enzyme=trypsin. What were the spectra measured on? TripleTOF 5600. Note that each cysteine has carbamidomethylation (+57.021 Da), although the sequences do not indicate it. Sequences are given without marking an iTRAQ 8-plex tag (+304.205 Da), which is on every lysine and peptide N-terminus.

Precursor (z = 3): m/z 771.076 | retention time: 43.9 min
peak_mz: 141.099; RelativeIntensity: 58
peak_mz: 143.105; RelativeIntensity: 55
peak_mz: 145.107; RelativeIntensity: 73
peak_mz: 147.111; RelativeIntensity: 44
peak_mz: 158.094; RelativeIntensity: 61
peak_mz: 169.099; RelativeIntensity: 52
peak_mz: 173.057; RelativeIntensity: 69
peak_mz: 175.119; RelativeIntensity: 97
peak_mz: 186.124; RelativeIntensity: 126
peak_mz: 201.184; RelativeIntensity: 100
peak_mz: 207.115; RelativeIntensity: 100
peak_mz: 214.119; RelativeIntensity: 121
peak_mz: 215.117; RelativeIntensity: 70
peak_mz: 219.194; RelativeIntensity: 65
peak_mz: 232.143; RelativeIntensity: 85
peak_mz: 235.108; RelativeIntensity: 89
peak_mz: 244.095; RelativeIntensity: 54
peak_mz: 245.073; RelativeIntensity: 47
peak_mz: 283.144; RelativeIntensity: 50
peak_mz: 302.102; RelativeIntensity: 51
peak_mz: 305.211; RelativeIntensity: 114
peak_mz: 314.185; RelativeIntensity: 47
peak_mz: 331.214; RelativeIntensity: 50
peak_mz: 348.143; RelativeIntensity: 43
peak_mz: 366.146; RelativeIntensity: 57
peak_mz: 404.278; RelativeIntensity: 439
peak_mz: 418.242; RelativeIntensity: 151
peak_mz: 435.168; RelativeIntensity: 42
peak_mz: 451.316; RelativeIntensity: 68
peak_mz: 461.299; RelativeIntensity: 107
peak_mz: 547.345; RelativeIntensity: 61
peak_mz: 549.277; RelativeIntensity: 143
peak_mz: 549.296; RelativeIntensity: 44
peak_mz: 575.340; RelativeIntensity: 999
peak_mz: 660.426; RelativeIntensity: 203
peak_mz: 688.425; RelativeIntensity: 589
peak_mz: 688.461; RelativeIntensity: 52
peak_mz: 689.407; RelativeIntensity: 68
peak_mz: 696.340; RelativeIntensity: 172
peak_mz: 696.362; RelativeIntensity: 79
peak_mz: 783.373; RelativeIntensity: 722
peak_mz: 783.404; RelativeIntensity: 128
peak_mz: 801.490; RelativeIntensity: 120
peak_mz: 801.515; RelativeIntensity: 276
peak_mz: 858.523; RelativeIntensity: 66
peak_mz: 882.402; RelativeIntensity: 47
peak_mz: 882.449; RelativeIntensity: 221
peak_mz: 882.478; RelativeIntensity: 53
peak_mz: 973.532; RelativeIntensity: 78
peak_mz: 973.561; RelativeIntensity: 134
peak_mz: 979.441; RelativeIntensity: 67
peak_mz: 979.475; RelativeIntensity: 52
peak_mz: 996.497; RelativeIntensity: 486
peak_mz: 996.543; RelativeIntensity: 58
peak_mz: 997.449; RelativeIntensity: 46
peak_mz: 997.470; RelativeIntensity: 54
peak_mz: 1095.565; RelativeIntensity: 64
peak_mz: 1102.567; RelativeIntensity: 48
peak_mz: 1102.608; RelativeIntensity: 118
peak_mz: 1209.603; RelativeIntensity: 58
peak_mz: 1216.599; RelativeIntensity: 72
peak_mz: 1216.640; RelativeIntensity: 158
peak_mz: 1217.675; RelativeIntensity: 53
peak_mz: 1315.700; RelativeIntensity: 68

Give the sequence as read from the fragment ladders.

At charge 3+, a precursor m/z of 771.076 gives a neutral mass of 2310.206 Da.

Take water plus a proton (19.018) as the start and read the y series from the C-terminus:
y1 175.119: +156.101 = R
y2 232.143: +57.024 = G
y3 331.214: +99.071 = V
y4 418.242: +87.028 = S
y5 549.277: +131.035 = M
y6 696.340: +147.063 = F
y7 783.373: +87.033 = S
y8 882.449: +99.076 = V
y9 996.497: +114.048 = N
y10 1095.565: +99.068 = V
y11 1209.603: +114.038 = N
From: last y ion; to: whole peptide (MH+); difference: 1101.61 = a gap (residues unknown)

b series, reading in from the N-terminus, initial value a proton (1.007):
b1 404.278: +403.271 = V with the terminal +304.21
b2 461.299: +57.021 = G
b3 575.340: +114.041 = N
b4 688.425: +113.085 = L/I
b5 801.515: +113.090 = L/I
b6 858.523: +57.008 = G
b7 973.561: +115.038 = D
b8 1102.608: +129.047 = E
b9 1216.640: +114.032 = N
b10 1315.700: +99.060 = V

The matched sequence, VGNILGDENVNVSFMSVGR, has a theoretical mass of 2310.194 Da. These steps cannot tell L from I.

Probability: 0.99
Interpreted peaks: [(158.09, "y1-NH3"), (173.06, "int. GD"), (175.12, "y1"), (186.12, "int. NV-CO"), (214.12, "int. NV"), (215.12, "y2-NH3"), (232.14, "y2"), (235.11, "int. SF"), (244.10, "int. EN"), (305.21, "cleaved tag"), (314.19, "y3-NH3"), (331.21, "y3"), (366.15, "int. SFM"), (404.28, "b1"), (418.24, "y4"), (461.30, "b2"), (547.35, "a3"), (549.28, "y5"), (575.34, "b3"), (688.43, "b4"), (696.34, "y6"), (783.37, "y7"), (801.52, "b5"), (858.52, "b6"), (882.45, "y8"), (973.56, "b7"), (979.48, "y9-NH3"), (996.50, "y9"), (1095.57, "y10"), (1102.61, "b8"), (1209.60, "y11"), (1216.64, "b9"), (1315.70, "b10")]